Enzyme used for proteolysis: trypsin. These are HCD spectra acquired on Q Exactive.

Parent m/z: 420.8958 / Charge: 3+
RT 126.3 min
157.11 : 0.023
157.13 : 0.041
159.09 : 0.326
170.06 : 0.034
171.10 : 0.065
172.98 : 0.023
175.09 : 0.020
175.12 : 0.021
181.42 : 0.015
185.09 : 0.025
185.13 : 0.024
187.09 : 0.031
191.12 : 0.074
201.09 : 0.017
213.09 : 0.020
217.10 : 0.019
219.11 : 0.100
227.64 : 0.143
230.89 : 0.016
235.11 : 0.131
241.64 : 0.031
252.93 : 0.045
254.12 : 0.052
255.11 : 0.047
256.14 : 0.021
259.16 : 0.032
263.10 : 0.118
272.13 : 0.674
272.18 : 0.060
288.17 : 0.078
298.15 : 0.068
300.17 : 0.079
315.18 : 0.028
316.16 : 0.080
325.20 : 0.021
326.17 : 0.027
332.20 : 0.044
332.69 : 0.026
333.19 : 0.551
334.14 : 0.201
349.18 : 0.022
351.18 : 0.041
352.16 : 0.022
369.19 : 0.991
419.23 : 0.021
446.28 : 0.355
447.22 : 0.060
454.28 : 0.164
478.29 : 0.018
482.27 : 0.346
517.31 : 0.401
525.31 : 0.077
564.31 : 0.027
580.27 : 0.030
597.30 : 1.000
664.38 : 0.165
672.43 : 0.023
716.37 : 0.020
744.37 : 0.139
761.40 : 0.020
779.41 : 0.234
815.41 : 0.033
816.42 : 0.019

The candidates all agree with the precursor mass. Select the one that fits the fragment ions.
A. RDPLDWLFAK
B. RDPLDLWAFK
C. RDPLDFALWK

C, that is, RDPLDFALWK.

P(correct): 0.99
Ions assigned:
ion	m/z
int AL-CO	157.13
Imm-W	159.09
int DP-CO	185.09
int AL	185.13
int FA-CO	191.12
int DP	213.09
int FA	219.11
int DF-CO	235.11
b4++	241.64
b2-H2O+	254.12
b2-NH3+	255.11
y4++	259.16
int DF	263.10
b2+	272.13
int LW-CO	272.18
int LW	300.17
y2-H2O+	315.18
y2-NH3+	316.16
int DPL	326.17
int FAL	332.20
y5++	332.69
y2+	333.19
int DFA	334.14
b3-H2O+	351.18
b3-NH3+	352.16
b3+	369.19
y3+	446.28
int LDFA	447.22
a4+	454.28
b4+	482.27
y4+	517.31
b5-NH3+	580.27
b5+	597.30
y5+	664.38
a6+	716.37
b6+	744.37
y6-H2O+	761.40
y6+	779.41
b7+	815.41